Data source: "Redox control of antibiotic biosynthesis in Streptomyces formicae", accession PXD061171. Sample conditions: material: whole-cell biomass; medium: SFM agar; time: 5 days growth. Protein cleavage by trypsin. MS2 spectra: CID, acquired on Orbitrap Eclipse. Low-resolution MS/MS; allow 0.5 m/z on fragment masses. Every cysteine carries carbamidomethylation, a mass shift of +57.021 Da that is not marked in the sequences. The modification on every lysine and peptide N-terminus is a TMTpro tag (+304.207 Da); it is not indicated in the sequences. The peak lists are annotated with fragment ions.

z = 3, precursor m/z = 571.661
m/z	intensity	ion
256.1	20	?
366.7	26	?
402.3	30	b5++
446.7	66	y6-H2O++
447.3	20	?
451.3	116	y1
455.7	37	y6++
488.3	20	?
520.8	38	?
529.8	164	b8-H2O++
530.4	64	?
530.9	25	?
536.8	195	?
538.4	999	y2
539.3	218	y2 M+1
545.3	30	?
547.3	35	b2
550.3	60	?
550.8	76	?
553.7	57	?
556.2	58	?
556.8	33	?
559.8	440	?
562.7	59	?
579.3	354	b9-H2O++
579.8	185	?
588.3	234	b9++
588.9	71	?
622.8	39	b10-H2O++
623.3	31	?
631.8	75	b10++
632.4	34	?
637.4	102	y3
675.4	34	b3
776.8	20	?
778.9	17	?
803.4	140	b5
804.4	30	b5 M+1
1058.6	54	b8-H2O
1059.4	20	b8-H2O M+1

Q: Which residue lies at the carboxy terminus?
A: Lysine (K)

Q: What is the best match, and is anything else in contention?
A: IEQGADGTVSK [0.99]

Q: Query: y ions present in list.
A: y1, y2, y3 and y6.

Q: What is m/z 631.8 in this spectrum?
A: The annotation at m/z 631.8 is b10++, which stands for the first 10 residues (IEQGADGTVS), charge 2+.